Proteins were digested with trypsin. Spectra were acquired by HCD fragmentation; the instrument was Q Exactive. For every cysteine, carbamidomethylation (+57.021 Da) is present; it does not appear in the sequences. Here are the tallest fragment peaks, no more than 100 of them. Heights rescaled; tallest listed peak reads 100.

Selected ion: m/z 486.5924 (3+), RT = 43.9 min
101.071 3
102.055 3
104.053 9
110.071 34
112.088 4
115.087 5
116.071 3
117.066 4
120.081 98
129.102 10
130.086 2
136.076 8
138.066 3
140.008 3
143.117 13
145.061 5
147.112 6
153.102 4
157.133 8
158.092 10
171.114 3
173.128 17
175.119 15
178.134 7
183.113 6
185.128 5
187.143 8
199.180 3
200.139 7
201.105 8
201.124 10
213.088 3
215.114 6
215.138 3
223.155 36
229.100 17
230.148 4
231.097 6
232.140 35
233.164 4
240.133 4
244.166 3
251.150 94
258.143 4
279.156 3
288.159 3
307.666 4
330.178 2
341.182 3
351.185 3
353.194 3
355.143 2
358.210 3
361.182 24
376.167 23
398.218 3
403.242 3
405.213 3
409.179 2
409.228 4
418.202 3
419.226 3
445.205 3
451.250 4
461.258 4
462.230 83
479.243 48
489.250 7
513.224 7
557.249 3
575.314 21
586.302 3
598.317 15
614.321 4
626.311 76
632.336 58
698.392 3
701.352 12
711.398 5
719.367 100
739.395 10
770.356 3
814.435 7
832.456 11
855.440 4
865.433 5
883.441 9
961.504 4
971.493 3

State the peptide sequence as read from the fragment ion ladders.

Precursor m/z = 486.5924, charge = 3+, neutral mass = 1456.755 Da.

y ladder (C-terminus first), start = water + proton (19.018):
y1 175.119: +156.101 = R
y2 232.140: +57.021 = G
y3 361.182: +129.042 = E
y4 462.230: +101.048 = T
y5 575.314: +113.084 = L/I
y6 632.336: +57.022 = G
y7 719.367: +87.031 = S
y8 832.456: +113.089 = L/I
Last y -> MH+ (whole peptide): 625.31 = unidentified residues

Take a proton (1.007) as the start and read the b series from the N-terminus:
b2 251.150: +250.143 = perhaps H + L/I (order unknown)
b4 479.243: +228.093 = perhaps D + L/I, or E + V, or M + P, or N + N (order unknown)
b5 626.311: +147.068 = F
b6 739.395: +113.084 = L/I
b8 883.441: +144.046 = perhaps G + S (order unknown)

These singly charged ions give only part of the sequence: [250.143 Da][228.093 Da]FLSGLTEGR. L = Leu or Ile.

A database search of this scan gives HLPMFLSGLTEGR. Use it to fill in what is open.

250.143 Da is HL, whose residues add up to 250.143.
228.093 Da is PM, whose residues add up to 228.093.
The peptide's calculated mass is 1456.750 Da.

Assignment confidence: confident
Fragment assignments: imm E = 102.055, imm M = 104.053, imm H = 110.071, imm R-NH3 = 112.088, int SG-CO = 117.066, imm F = 120.081, int GL-CO = 143.117, int SG = 145.061, y1-NH3 = 158.092, int GL = 171.114, int LS-CO = 173.128, y1 = 175.119, int LS-H2O = 183.113, int LT-CO = 187.143, int PM-CO = 201.105, int LS = 201.124, int TE-H2O = 213.088, y2-NH3 = 215.114, int LT = 215.138, a2 = 223.155, int PM = 229.100, int TE = 231.097, y2 = 232.140, int LSG-H2O = 240.133, b2 = 251.150, int LSG = 258.143, y5-H2O^2 = 279.156, y5^2 = 288.159, y6-H2O^2 = 307.666, y7-H2O^2 = 351.185, y3 = 361.182, int PMF = 376.167, int FLSG = 405.213, y4-NH3 = 445.205, a4 = 451.250, y4 = 462.230, b4 = 479.243, int LPMF = 489.250, y5 = 575.314, a5 = 598.317, y6-H2O = 614.321, b5 = 626.311, y6 = 632.336, y7-H2O = 701.352, a6 = 711.398, y7 = 719.367, b6 = 739.395, y8-H2O = 814.435, y8 = 832.456, b8-H2O = 865.433, b8 = 883.441, y9-H2O = 961.504